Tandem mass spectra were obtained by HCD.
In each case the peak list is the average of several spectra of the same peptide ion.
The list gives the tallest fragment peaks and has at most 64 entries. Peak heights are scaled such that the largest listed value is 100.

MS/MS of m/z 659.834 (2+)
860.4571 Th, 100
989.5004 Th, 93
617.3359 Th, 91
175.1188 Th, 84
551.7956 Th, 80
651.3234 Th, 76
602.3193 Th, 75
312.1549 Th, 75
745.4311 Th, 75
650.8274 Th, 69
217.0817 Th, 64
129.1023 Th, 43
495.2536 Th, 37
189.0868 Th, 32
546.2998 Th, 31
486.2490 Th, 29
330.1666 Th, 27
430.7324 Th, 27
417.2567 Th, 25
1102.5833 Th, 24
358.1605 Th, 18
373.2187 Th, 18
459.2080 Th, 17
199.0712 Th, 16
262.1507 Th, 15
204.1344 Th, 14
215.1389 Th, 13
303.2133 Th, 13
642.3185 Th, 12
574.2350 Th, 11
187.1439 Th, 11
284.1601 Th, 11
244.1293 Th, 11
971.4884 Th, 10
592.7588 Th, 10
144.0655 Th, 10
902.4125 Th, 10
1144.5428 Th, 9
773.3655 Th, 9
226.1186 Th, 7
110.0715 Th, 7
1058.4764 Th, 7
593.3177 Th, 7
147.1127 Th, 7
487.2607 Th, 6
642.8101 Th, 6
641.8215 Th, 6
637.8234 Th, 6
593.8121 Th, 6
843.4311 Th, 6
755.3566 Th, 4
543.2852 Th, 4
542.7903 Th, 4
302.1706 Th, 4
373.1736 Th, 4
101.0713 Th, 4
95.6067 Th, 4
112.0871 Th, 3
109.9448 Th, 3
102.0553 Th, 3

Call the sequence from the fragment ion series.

Precursor m/z 659.834 at 2+ works out to 1317.653 Da neutral mass.

The y ions, taken from the C-terminus, build up from water plus a proton (19.018):
y1 175.1188: +156.1010 = R
y2 303.2133: +128.0945 = K
y3 417.2567: +114.0434 = N
y4 546.2998: +129.0431 = E
y5 617.3359: +71.0361 = A
y6 745.4311: +128.0952 = K
y7 860.4571: +115.0260 = D
y8 989.5004: +129.0433 = E
y9 1102.5833: +113.0829 = L/I
Spacing between the final y ion and MH+: 216.08 = a gap that may be C + L/I, or D + T, or E + S (this step gives no order)

b series, read from the N-terminus, beginning at a proton (1.007):
b2 217.0817: +216.0744 = a gap that may be C + L/I, or D + T, or E + S (this step gives no order)
b3 330.1666: +113.0849 = L/I
b4 459.2080: +129.0414 = E
b5 574.2350: +115.0270 = D
b7 773.3655: +199.1305 = a gap that may be A + K (this step gives no order)
b8 902.4125: +129.0470 = E
b10 1144.5428: +242.1303 = a gap that may be E + L/I, or K + N (this step gives no order)
Step from the last b ion to MH+ less water: 156.11 = R

Putting the steps together: {216.0744}LEDKAENKR. This is not a full sequence. L = Leu or Ile.

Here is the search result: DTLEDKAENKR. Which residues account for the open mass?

DT accounts for the 216.0744 gap (calc. 216.075).
Its calculated mass is 1317.652 Da, and the precursor gives 1317.653.

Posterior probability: 99%
Matched peaks: y1 (175.1188); y2 (303.2133); y3 (417.2567); y4 (546.2998); y5 (617.3359); y6 (745.4311); y6^2 (373.2187); y7 (860.4571); y7^2 (430.7324); y8 (989.5004); y8^2 (495.2536); y9 (1102.5833); y9^2 (551.7956); y10^2 (602.3193); b2 (217.0817); b3 (330.1666); b4 (459.2080); b5 (574.2350); b7 (773.3655); b8 (902.4125); b10 (1144.5428); y7-NH3 (843.4311); y8-H2O (971.4884); y8-H2O^2 (486.2490); y9-H2O^2 (542.7903); y9-NH3^2 (543.2852); y10-H2O^2 (593.3177); y10-NH3^2 (593.8121); b2-H2O (199.0712); b3-H2O (312.1549); b7-H2O (755.3566); a2 (189.0868); a3 (302.1706); prec-H2O^2 (650.8274); prec-NH3^2 (651.3234); internal TL-CO (187.1439); internal TL (215.1389); internal DK (244.1293); internal LED (358.1605); internal EDK (373.1736); imm(E) (102.0553); imm(R-NH3) (112.0871)